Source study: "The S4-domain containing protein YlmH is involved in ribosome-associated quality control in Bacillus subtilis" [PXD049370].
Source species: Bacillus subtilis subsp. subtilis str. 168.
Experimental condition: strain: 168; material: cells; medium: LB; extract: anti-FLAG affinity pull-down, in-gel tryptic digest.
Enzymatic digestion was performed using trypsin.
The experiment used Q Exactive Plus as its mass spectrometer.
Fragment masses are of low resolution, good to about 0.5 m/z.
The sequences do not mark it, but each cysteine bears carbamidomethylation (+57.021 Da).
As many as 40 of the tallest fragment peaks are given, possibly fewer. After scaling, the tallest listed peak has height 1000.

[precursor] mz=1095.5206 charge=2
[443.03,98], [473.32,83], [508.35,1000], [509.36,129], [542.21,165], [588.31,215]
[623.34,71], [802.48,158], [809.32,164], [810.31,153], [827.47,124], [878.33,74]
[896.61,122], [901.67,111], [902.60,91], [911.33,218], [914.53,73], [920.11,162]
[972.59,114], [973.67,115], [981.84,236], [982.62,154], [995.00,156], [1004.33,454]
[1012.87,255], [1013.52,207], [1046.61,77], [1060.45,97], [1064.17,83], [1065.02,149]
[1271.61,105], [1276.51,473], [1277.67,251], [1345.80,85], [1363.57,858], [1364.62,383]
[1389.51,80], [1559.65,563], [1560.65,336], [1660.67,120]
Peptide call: VQSTNTPVSPAPSEEKGEWF
Confidence: 90%
Not ruled out: none in contention
Mass error: -0.5 ppm
Matched intensity: 44%
Cleavages seen: 6 of 19
From protein: Ribonuclease R (rnr, O32231)
Organism: Bacillus subtilis
Cleavage: one end was not made by the enzyme
Peak identities:
809.32	b(8)-H2O
827.47	b(8)
914.53	b(9)
920.11	b(18)++
981.84	y(18)++
1276.51	y(11)
1277.67	y(11) iso1
1363.57	y(12)
1364.62	y(12) iso1
1559.65	y(14)
1560.65	y(14) iso1
1660.67	y(15)